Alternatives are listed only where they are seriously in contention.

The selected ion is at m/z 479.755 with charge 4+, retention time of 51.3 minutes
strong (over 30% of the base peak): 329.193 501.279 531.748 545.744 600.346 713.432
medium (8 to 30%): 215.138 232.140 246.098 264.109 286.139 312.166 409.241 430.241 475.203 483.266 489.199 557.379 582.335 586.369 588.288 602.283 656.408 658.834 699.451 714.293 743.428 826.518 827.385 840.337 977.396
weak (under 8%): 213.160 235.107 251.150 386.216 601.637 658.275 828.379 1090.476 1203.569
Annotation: none
Top candidate: no peptide assigned

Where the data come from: The sample was prepared from Homo sapiens. The sample: strain: HEK293T; material: cells; genotype: wild type. Protease for the digest: trypsin. Run on Q Exactive, fragmented with HCD.